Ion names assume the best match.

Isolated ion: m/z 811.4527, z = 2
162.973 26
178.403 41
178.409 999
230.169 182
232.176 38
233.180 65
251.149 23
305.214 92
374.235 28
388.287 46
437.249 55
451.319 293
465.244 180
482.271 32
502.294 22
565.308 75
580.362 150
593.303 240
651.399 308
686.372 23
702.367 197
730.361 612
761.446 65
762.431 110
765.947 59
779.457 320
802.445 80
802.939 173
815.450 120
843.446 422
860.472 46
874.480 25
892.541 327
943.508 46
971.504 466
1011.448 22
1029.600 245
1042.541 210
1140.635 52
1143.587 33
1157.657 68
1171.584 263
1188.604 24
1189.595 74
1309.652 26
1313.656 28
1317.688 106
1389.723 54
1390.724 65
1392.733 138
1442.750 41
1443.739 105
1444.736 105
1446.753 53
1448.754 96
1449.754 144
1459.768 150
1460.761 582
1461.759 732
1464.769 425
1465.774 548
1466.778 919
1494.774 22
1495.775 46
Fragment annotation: 451.319 y1, 580.362 y2, 651.399 y3, 779.457 y4, 892.541 y5, 1029.600 y6, 1157.657 y7, 465.244 b1, 593.303 b2, 730.361 b3, 843.446 b4, 971.504 b5, 1042.541 b6, 1171.584 b7, 761.446 y4-H2O, 762.431 y4-NH3, 1140.635 y7-NH3, 437.249 a1, 565.308 a2, 702.367 a3, 815.450 a4, 943.508 a5, 1143.587 a7, 802.445 prec-H2O++, 802.939 prec-NH3++, 251.149 int. HL, 305.214 cleaved tag
Peptide: (+304.21)-C(+57.02)QHLQAEK(+304.21) (confident)
PTMs: a TMTpro tag on the N-terminus, carbamidomethylation on C1 and a TMTpro tag on K8
Theoretical neutral mass: 1620.8903 Da
Share of listed intensity explained: 46%
Bond coverage: 7 of 7
Protein match: Myosin-9 (MYH9, P35579)
Position in protein: 931-938
Taxon: Homo sapiens

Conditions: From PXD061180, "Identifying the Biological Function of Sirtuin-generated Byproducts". Species of origin: Homo sapiens. Experimental condition: strain: HCT116; material: cell lysate; extract: soluble fraction after 48-58 °C heat gradient; multiplexed treatments: water control, O-acetyl-ADP-ribose, ADP-ribose, nicotinamide, NAD, AMP (1 mM each). Protease used: trypsin. Fragmentation by HCD; spectra measured on Orbitrap Fusion Lumos.